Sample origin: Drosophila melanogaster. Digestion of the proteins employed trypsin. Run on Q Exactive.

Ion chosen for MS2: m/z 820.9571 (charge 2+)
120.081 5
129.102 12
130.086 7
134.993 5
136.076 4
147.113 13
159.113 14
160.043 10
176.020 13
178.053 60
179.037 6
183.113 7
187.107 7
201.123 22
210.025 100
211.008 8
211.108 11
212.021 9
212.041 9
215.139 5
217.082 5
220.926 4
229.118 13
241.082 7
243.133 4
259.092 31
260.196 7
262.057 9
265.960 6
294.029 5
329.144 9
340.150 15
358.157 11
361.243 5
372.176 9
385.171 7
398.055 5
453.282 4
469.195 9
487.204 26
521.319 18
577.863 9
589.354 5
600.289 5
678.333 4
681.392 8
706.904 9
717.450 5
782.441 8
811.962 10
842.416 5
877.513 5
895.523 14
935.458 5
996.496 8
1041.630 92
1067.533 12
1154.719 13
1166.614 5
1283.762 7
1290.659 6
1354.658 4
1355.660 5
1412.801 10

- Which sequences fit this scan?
  - EVEELPNLKEVTLK, probability 0.99

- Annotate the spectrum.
  y9+ 1041.630; int(EE) 259.092; b4+ 487.204; a2+ 201.123; y9++ 521.319; b3-H2O+ 340.150; y1+ 147.113; y10+ 1154.719; b2+ 229.118; y1-H2O+ 129.102; b3+ 358.157; b2-H2O+ 211.108; precursor-H2O++ 811.962; y12+ 1412.801; y10++ 577.863; b4-H2O+ 469.195; int(EEL) 372.176; y12++ 706.904; int(PNLKEV) 681.392; y2+ 260.196; int(EE-H2O) 241.082; y1-NH3+ 130.086; y11+ 1283.762; y6+ 717.450; y5+ 589.354; y3+ 361.243; b5+ 600.289; int(TL) 215.139; int(PNLK) 453.282; int(EL) 243.133

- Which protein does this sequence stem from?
  Vitellogenin-2 (Yp2, P02844), residues 48 to 61 (other genes whose proteins hold it: 1).

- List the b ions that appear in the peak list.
  b2, b3, b4 and b5.

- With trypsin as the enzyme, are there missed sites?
  1, C-terminal to K9.

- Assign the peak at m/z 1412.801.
  Peak at m/z 1412.801, assigned y12+: the last 12 residues (EELPNLKEVTLK), charge 1+.